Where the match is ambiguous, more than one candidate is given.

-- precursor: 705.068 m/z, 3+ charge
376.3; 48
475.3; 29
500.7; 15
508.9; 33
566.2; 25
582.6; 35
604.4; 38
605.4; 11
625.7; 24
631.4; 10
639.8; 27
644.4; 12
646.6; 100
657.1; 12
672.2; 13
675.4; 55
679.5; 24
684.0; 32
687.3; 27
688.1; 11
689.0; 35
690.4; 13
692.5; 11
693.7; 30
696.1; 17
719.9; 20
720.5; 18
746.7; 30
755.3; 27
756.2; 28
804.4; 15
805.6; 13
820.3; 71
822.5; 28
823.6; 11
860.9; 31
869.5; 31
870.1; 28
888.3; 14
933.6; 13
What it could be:
1. (tmt)-HAHSILQFQFAEVK(tmt), probability 0.99
Calculated mass: 2112.1886 Da | Bonds covered: 7 of 13 | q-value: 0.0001 | Source protein: Leucine-rich repeat flightless-interacting protein 1 (LRRFIP1, Q32MZ4) | Protein's organism: Homo sapiens
Peaks accounted for: 646.6 [b(9)++], 820.3 [b(12)++], 675.4 [y(4)+], 376.3 [y(1)+], 604.4 [y(3)+], 582.6 [b(8)++], 508.9 [b(7)++], 869.5 [b(13)++], 475.3 [y(2)+], 822.5 [y(5)+], 755.3 [b(11)++], 719.9 [b(10)++], 644.4 [b(4)-H2O+], 823.6 [y(5)+ iso1], 605.4 [y(3)+ iso1]

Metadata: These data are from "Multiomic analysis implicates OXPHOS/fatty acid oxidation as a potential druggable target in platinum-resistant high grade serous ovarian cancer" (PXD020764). The sample comes from Homo sapiens. Experimental condition: material: cells; health: high grade serous ovarian cancer; extract: acetyl-lysine peptide enrichment (acetylome); multiplexed conditions: cell line pairs (platinum-sensitive and resistant), carboplatin 8 h, 24 h or vehicle, plus bridge channel. The digesting enzyme was trypsin. The fragmentation method was CID, and the measurements were made on Orbitrap Fusion. Expect fragment mass errors of up to 0.5 m/z.